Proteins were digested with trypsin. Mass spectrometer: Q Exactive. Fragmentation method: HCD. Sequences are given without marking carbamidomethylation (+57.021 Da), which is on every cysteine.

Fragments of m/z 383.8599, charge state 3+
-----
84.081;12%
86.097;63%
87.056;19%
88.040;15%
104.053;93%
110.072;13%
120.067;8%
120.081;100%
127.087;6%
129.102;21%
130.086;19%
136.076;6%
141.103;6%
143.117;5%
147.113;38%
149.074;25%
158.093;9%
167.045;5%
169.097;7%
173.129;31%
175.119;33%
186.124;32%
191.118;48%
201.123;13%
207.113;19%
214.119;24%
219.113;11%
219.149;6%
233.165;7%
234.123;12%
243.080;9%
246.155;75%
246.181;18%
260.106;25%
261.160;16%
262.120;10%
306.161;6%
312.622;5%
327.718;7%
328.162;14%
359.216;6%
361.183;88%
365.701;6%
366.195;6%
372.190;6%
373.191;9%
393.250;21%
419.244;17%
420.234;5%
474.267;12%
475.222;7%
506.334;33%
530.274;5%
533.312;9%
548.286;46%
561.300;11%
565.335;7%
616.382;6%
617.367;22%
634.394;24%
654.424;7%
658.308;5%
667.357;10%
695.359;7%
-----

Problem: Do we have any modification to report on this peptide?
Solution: None.

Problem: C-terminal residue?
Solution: Arginine (R).

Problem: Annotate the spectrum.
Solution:
175.119 → y1 +R
246.155 → y2 +A
361.183 → y3 +D
474.267 → y4 +L
561.300 → y5 +S
214.119 → b2 +NV
328.162 → b3 +N
158.093 → y1-NH3
87.056 → a1
186.124 → a2
86.097 → immonium L/I
88.040 → immonium D
120.081 → immonium F

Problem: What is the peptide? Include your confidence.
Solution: NVNFNSLDAR
Confidence: 0.99